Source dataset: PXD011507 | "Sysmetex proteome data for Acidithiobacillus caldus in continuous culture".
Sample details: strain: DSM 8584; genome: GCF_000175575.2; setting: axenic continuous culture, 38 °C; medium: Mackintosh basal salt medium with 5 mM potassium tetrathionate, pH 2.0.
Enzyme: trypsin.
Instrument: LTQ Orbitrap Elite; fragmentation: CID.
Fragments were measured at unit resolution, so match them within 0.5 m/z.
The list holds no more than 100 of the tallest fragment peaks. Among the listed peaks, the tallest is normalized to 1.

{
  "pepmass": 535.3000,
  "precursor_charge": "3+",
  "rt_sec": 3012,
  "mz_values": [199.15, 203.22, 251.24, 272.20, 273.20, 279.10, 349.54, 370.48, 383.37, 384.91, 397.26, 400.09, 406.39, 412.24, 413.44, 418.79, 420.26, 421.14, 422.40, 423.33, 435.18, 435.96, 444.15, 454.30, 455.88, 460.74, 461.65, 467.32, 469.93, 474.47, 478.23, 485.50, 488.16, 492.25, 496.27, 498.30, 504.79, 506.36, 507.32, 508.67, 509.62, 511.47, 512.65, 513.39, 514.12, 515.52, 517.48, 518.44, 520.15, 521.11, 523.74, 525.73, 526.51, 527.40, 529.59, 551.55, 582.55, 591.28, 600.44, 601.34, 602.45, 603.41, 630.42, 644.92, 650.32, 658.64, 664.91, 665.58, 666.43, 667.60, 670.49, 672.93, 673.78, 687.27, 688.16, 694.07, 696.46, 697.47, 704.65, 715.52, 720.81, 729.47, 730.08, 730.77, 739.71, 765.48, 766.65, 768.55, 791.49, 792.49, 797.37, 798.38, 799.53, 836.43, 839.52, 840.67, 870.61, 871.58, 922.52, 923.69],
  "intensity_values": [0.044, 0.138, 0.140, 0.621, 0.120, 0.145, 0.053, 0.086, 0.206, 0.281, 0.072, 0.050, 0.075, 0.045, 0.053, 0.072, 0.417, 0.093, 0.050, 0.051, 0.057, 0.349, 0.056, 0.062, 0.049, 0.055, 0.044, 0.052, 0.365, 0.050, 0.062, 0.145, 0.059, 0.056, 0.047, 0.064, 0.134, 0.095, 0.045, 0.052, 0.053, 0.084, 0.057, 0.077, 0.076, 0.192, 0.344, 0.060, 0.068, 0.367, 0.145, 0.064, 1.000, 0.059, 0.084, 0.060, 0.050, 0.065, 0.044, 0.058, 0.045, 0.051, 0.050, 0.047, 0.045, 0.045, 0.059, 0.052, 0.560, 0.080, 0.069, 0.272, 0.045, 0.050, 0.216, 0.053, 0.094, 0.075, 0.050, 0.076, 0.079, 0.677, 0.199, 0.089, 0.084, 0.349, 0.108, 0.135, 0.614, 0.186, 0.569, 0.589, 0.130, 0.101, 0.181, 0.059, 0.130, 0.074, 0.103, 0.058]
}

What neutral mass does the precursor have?
Evaluating 3 × (m/z − 1.00728) gives 1602.878 Da.

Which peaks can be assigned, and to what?
* 423.33 = y3
* 666.43 = y5
* 765.48 = y6
* 383.37 = y6^2
* 836.43 = y7
* 511.47 = b4
* 768.55 = b7
* 384.91 = b7^2
* 839.52 = b8
* 420.26 = b8^2
* 469.93 = b9^2
* 672.93 = b12^2
* 729.47 = b13^2
* 529.59 = p-18^3
* 667.60 = y5 13C
* 766.65 = y6 13C
* 840.67 = b8 13C

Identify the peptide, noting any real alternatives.
RQILADAAVDQYIK
Chance of being right: 0.99

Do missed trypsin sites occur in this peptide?
Cleavage was missed after R1, for a total of 1.

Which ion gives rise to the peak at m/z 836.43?
Ion: y7. m/z: 836.43. Corresponds to the last 7 residues (AVDQYIK), charge 1+.